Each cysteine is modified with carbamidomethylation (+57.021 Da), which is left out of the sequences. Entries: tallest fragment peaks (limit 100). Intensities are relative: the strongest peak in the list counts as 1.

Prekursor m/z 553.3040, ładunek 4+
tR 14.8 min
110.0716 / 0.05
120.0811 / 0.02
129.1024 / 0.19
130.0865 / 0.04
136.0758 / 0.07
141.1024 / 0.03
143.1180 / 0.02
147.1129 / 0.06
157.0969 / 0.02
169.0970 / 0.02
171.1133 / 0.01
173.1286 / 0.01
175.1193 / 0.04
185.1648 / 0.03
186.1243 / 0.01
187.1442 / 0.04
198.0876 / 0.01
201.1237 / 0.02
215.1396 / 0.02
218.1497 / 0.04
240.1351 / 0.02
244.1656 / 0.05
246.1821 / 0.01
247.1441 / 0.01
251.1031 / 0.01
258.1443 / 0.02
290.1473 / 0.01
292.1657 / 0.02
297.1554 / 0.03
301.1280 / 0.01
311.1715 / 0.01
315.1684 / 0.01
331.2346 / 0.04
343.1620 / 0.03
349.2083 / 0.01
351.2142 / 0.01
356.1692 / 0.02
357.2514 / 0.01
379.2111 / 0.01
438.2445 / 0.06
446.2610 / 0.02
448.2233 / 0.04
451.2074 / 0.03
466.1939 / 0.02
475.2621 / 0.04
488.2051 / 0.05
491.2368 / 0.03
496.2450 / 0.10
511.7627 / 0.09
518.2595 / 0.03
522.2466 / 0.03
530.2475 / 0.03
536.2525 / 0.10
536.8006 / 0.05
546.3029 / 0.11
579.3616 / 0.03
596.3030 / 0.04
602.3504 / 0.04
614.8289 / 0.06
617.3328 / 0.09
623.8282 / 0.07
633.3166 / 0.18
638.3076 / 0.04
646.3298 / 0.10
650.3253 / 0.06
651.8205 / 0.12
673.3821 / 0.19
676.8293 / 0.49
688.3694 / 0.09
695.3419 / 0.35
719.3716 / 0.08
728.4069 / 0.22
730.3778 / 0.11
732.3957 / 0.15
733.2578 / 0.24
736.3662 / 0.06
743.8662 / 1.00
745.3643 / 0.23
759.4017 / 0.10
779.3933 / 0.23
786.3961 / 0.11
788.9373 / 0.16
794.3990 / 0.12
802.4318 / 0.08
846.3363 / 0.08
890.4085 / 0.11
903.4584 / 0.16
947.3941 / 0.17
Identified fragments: y1 +K (147.1129), y2 +A (218.1497), y3 +L (331.2346), y4 +D (446.2610), y6 +GV (602.3504), y7 +A (673.3821), y8 +E (802.4318), y14(2+) (732.3957), y15(2+) +L (788.9373), b2 +YK (292.1657), y1-H2O (129.1024), y1-NH3 (130.0865), y2-NH3 (201.1237), y10-H2O(2+) (511.7627), b7-NH3 (730.3778), Imm-H (110.0716), Imm-Y (136.0758)
Suggested sequence: YKEGGVLIRPGHTEAGVDLAK - 99%
Modifications: none | Molecular formula: C98H160N28O30 | Calculated mass: 2209.1855 Da | Precursor mass error: +0.6 ppm | Matched intensity: 19% | Precursor neutral mass: 2209.187 Da | Residues whose order the peaks leave open: Y1-K2, E3-V6, I8-T13, G16-V17

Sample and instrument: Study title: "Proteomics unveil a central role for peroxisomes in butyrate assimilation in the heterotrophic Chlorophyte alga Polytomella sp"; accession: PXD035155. Sample origin: Polytomella sp. SAG 198.80. enzyme=trypsin. Measurements were performed with Q Exactive HF as the instrument.